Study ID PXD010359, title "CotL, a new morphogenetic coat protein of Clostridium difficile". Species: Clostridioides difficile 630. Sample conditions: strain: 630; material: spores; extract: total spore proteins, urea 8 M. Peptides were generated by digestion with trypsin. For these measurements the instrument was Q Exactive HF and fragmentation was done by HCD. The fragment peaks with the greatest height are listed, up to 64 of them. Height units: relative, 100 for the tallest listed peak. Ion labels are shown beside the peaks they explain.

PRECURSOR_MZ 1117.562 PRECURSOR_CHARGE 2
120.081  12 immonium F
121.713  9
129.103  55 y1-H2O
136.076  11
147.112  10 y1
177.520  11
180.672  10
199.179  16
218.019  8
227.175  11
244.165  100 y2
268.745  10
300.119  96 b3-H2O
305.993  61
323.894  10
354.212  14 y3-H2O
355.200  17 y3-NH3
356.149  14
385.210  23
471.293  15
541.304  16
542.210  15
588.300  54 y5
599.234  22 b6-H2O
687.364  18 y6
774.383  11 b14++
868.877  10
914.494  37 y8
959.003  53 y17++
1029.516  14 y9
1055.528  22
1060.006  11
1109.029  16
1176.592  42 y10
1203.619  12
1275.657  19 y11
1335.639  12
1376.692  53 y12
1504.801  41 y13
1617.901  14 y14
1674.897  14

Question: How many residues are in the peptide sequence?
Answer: 20 residues long.

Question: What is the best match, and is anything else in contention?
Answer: DTTPSDIKTVFDNLVSEQPK
How sure: 99%

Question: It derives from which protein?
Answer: Pyruvate:ferredoxin oxidoreductase (pfo, Q183B6), residues 368 to 387.

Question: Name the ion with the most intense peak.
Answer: mz=244.165; ion=y2; description=the last 2 residues (PK), charge 1+